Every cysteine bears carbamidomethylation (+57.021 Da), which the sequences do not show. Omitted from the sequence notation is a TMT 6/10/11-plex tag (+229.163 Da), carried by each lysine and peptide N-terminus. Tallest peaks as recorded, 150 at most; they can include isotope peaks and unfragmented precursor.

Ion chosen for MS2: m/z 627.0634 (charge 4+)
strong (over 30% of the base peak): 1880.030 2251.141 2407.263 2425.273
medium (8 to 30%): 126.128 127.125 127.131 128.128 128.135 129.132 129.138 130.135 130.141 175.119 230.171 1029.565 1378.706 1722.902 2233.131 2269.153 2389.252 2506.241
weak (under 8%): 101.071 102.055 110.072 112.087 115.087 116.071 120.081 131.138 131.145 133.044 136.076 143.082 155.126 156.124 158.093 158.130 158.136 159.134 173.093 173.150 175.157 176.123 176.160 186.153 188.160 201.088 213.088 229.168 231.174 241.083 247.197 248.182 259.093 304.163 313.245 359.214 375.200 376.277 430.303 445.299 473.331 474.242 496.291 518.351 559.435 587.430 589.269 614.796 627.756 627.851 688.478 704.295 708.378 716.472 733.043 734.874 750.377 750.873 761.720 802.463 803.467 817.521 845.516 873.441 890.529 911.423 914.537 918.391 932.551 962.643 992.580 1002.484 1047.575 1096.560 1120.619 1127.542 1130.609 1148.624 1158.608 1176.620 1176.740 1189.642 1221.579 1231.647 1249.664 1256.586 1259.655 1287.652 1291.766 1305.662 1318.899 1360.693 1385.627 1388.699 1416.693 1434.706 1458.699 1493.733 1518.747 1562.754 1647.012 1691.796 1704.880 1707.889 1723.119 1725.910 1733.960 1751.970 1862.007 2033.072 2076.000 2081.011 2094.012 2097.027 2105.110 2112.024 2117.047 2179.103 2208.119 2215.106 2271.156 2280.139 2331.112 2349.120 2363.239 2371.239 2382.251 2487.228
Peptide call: KEES(ph)DEEETASKAER
Estimated confidence: confident, 98%
Mods: phosphorylation on S4
Elemental formula: C92[13C]12H173N23[15N]3O42P
Monoisotopic mass: 2504.2252 Da
Protein match: Uncharacterized protein KIAA1671 (KIAA1671, Q9BY89)
Protein positions: 1698-1712
Interpreted peaks: 175.119 [y1], 304.163 [y2], 375.200 [y3], 890.529 [y6], 496.291 [y7++], 1120.619 [y8], 1249.664 [y9], 1378.706 [y10], 1493.733 [y11], 587.430 [b1], 716.472 [b2], 845.516 [b3], 1127.542 [b5], 1256.586 [b6], 1385.627 [b7], 2331.112 [b14], 158.093 [y1-NH3], 802.463 [y5-NH3], 1231.647 [y9-H2O], 1360.693 [y10-H2O], 1562.754 [y12-H3PO4], 1691.796 [y13-H3PO4], 914.537 [b4-H3PO4], 1029.565 [b5-H3PO4], 1158.608 [b6-H3PO4], 1287.652 [b7-H3PO4], 1416.693 [b8-H3PO4], 2033.072 [b12-H3PO4], 559.435 [a1], 688.478 [a2], 817.521 [a3], 102.055 [immonium E], 112.087 [immonium R-NH3], 230.171 [whole tag], 126.128 [reporter], 127.125 [reporter], 127.131 [reporter], 128.128 [reporter], 128.135 [reporter], 129.132 [reporter], 129.138 [reporter], 130.135 [reporter], 130.141 [reporter], 131.138 [reporter], 131.145 [reporter], 176.123 [y1 M+1], 231.174 [whole tag M+1]

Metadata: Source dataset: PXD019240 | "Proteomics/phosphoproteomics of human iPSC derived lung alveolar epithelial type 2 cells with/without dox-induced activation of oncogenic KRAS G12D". Origin (species): Homo sapiens. Conditions of this sample: strain: iPSC line with NKX2-1 GFP and SFTPC tdTomato reporters; material: iPSC-derived alveolar epithelial type 2 cells; genotype: doxycycline-inducible KRAS G12D in AAVS1; extract: whole proteome; tmt mix: doxycycline vs vehicle. The peptides come from proteins digested with trypsin. The mass spectrometer was Q Exactive HF-X. Charge deconvolution was applied to those fragments whose charge was readable.